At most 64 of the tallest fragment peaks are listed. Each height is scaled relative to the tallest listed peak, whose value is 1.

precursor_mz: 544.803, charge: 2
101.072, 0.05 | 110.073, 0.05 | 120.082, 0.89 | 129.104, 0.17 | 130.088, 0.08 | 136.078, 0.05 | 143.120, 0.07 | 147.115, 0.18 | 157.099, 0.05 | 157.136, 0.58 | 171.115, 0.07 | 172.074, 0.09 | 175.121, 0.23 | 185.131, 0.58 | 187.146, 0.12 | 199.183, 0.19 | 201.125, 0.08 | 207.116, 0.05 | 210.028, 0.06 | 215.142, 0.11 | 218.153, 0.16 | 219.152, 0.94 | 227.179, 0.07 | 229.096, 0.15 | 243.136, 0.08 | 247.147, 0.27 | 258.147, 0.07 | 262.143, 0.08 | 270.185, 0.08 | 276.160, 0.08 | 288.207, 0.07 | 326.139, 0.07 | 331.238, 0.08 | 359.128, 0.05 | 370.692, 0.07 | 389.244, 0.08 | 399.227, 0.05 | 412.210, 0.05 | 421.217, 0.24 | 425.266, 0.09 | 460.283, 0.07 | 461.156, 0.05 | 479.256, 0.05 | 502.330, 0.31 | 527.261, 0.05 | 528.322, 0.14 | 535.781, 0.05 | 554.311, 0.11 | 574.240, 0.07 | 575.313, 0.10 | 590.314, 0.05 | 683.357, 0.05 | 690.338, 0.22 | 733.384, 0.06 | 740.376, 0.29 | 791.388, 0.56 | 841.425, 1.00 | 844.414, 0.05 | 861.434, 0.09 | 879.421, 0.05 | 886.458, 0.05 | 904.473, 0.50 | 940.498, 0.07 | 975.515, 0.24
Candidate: LALTDDELAK, probability 99%
Modified residues: none
Molecular formula: C47H81N11O18
Share of listed intensity explained: 34%
Bonds covered: 9 of 9
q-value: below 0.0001
Precursor neutral mass: 1087.591 Da
Annotated peaks: 147.115 y1 | 218.153 y2 | 331.238 y3 | 460.283 y4 | 575.313 y5 | 690.338 y6 | 791.388 y7 | 904.473 y8 | 975.515 y9 | 185.131 b2 | 129.104 y1-H2O | 130.088 y1-NH3 | 201.125 y2-NH3 | 886.458 y8-H2O | 479.256 y9-H2O++ | 157.136 a2 | 461.156 int. TDDE

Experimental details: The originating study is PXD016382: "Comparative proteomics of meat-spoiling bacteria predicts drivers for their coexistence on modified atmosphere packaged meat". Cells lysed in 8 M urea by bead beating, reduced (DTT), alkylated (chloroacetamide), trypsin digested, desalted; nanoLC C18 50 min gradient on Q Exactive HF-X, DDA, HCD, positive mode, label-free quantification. The digest was prepared with trypsin. The peptide ions were fragmented by HCD; the mass spectrometer was Q Exactive HF-X.